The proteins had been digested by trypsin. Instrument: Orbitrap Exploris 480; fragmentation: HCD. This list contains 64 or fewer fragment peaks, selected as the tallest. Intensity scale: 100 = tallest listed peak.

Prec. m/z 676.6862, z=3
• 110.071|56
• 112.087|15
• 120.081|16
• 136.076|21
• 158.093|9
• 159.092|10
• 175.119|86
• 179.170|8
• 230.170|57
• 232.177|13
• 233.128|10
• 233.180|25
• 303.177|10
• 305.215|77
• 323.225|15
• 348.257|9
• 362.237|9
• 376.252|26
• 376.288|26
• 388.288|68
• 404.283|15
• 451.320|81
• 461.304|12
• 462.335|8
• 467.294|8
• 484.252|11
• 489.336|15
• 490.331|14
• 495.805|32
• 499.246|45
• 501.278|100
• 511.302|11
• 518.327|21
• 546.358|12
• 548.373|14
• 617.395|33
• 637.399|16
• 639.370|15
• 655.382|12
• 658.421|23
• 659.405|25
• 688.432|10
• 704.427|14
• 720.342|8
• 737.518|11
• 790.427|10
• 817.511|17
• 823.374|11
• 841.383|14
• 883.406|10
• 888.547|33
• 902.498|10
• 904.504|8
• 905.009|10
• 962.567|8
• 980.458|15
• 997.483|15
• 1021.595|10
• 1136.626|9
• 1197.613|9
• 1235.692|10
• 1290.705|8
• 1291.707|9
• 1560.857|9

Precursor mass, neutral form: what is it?
2027.037 Da, obtained as 3 × (m/z − 1.00728).

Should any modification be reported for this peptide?
Yes, this peptide carries a TMTpro tag on the N-terminus.

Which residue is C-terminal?
Arginine (R).

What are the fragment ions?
{"175.119": "y1+", "997.483": "y7+", "499.246": "y7++", "362.237": "b1+", "461.304": "b2+", "518.327": "b3+", "617.395": "b4+", "688.432": "b5+", "158.093": "y1-NH3+", "720.342": "y5-NH3+", "883.406": "y6-NH3+", "980.458": "y7-NH3+", "490.331": "a3+", "823.374": "internal-PYENYR", "112.087": "R-NH3 immonium", "136.076": "Y immonium", "305.215": "cleaved tag"}

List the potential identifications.
[+304.2071]-GVGVALDDPYENYRR
Conf.: 99%
Other possibilities: none close

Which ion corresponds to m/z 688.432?
m/z 688.432 = b5+; the first 5 residues (GVGVA), charge 1+.